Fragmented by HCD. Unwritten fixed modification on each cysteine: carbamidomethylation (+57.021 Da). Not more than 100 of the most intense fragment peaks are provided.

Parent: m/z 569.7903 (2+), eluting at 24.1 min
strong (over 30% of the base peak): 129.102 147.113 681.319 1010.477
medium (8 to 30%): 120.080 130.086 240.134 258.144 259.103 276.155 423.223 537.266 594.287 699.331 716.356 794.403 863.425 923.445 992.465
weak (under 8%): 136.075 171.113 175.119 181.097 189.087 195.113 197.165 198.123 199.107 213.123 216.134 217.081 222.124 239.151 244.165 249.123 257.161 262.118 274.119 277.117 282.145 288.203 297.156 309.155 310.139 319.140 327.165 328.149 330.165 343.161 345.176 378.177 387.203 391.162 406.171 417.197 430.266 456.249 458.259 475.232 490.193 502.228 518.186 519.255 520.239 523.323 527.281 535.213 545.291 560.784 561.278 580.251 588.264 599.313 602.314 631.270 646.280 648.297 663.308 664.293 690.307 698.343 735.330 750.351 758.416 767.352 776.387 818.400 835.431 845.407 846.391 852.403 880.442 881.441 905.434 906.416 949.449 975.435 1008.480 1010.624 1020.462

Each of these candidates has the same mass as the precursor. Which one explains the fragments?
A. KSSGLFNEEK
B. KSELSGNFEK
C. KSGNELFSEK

B
Series b and y, matched ions: 7 for A, 17 for B and 9 for C.

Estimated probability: 99%
Peak identities:
  120.080 Imm-F
  129.102 y1-H2O
  130.086 y1-NH3
  147.113 y1
  189.087 int(SE-CO)
  198.123 b2-H2O
  199.107 b2-NH3
  216.134 b2
  217.081 int(SE)
  249.123 int(FE-CO)
  258.144 y2-H2O
  259.103 int(SGN)
  262.118 int(NF)
  276.155 y2
  277.117 int(FE)
  319.140 int(GNF)
  327.165 b3-H2O
  328.149 b3-NH3
  330.165 int(SEL)
  345.176 b3
  391.162 int(NFE)
  406.171 int(SGNF)
  417.197 int(SELS)
  423.223 y3
  430.266 a4
  458.259 b4
  519.255 y4-H2O
  520.239 y4-NH3
  527.281 b5-H2O
  537.266 y4
  545.291 b5
  560.784 precursor-H2O++
  561.278 precursor-NH3++
  594.287 y5
  602.314 b6
  663.308 y6-H2O
  664.293 y6-NH3
  681.319 y6
  698.343 b7-H2O
  699.331 b7-NH3
  716.356 b7
  776.387 y7-H2O
  794.403 y7
  835.431 a8
  845.407 b8-H2O
  846.391 b8-NH3
  863.425 b8
  905.434 y8-H2O
  906.416 y8-NH3
  923.445 y8
  975.435 b9-NH3
  992.465 b9
  1010.477 y9